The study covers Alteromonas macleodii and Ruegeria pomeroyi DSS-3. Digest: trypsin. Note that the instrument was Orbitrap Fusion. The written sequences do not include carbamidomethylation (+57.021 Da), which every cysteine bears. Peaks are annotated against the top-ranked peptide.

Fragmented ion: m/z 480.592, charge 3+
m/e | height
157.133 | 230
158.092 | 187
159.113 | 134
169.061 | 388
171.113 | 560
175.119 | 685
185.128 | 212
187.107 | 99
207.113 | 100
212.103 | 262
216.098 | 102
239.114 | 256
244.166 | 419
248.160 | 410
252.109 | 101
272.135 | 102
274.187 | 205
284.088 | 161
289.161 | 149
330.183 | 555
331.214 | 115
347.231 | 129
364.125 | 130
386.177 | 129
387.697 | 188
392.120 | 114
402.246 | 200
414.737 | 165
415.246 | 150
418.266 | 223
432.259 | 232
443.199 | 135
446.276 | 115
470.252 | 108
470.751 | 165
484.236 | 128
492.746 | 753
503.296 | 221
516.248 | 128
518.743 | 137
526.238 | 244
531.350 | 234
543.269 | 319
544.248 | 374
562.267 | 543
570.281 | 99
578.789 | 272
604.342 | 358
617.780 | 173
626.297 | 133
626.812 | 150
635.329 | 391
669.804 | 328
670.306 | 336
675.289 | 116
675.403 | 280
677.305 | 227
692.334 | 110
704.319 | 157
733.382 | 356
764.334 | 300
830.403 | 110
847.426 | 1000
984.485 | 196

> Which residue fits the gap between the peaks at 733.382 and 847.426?
A residue mass of 114.043, that of asparagine (N), matches the observed gap of 114.044.

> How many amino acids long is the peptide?
14 residues in total.

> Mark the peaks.
internal LA-28 (157.133), y(1)-17 (158.092), b(2) (171.113), y(1) (175.119), internal LA (185.128), internal TH (239.114), internal HN (252.109), y(2) (274.187), y(4) (432.259), y(9)-17(2+) (484.236), y(9)(2+) (492.746), y(5) (503.296), y(10)(2+) (543.269), y(11)-17(2+) (570.281), y(11)(2+) (578.789), y(6) (604.342), y(12)-17(2+) (626.812), y(12)(2+) (635.329), y(7) (733.382), y(8)-17 (830.403), y(8) (847.426), y(9) (984.485)

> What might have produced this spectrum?
AVLATHNETATGVR (confidence 99%)
Probably mixed in: RNDGTMSDCLNR (3+), giving y(2) (289.161), b(3) (386.177), y(3) (402.246), b(4) (443.199), b(5) (544.248), b(6) (675.289), y(5) (677.305), y(6) (764.334)